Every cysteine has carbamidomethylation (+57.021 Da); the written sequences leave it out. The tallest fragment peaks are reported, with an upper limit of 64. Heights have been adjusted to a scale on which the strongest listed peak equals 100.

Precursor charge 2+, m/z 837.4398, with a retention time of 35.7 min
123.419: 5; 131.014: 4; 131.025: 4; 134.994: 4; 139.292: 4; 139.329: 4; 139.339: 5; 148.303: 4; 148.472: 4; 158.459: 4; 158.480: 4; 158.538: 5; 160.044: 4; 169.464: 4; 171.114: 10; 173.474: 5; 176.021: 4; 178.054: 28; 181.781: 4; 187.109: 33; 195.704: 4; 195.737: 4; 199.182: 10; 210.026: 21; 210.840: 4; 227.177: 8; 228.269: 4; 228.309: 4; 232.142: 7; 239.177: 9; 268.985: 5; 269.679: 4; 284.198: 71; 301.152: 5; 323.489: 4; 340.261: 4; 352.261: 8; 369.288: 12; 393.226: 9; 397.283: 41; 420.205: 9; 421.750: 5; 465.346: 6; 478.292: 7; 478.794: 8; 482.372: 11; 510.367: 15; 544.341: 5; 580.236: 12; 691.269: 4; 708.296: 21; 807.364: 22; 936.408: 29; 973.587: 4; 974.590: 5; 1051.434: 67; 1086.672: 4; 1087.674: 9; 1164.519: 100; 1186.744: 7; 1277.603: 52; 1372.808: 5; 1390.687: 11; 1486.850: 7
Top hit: GLLLILDEVQCGMGR (0.99)
Chemical formula: C71H124N20O22S2
Monoisotopic mass: 1672.8640 Da
Intensity explained: 64%
Bond coverage: 11 of 14
Residues the ladder does not order: G1-L2, G12-M13, G14-R15
Marked peaks:
123.419: 5 = none; 131.014: 4 = none; 131.025: 4 = none; 134.994: 4 = none; 139.292: 4 = none; 139.329: 4 = none; 139.339: 5 = none; 148.303: 4 = none; 148.472: 4 = none; 158.459: 4 = none; 158.480: 4 = none; 158.538: 5 = none; 160.044: 4 = none; 169.464: 4 = none; 171.114: 10 = b2; 173.474: 5 = none; 176.021: 4 = none; 178.054: 28 = none; 181.781: 4 = none; 187.109: 33 = none; 195.704: 4 = none; 195.737: 4 = none; 199.182: 10 = internal LL-CO; 210.026: 21 = none; 210.840: 4 = none; 227.177: 8 = internal LL; 228.269: 4 = none; 228.309: 4 = none; 232.142: 7 = y2; 239.177: 9 = none; 268.985: 5 = none; 269.679: 4 = none; 284.198: 71 = b3; 301.152: 5 = none; 323.489: 4 = none; 340.261: 4 = internal LLL; 352.261: 8 = none; 369.288: 12 = a4; 393.226: 9 = none; 397.283: 41 = b4; 420.205: 9 = y4; 421.750: 5 = none; 465.346: 6 = none; 478.292: 7 = none; 478.794: 8 = none; 482.372: 11 = a5; 510.367: 15 = b5; 544.341: 5 = none; 580.236: 12 = y5; 691.269: 4 = y6-NH3; 708.296: 21 = y6; 807.364: 22 = y7; 936.408: 29 = y8; 973.587: 4 = none; 974.590: 5 = none; 1051.434: 67 = y9; 1086.672: 4 = none; 1087.674: 9 = none; 1164.519: 100 = y10; 1186.744: 7 = none; 1277.603: 52 = y11; 1372.808: 5 = none; 1390.687: 11 = y12; 1486.850: 7 = none

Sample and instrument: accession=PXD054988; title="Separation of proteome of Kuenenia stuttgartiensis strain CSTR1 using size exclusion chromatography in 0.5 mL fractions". Material from Candidatus Kuenenia stuttgartensis was analysed. Experimental condition: run type: fraction series; strain: CSTR1; material: cell extract; extract: size exclusion fraction F17 (0.5 mL); fraction: F17. The digest was prepared with trypsin. Measured on Orbitrap Fusion (HCD).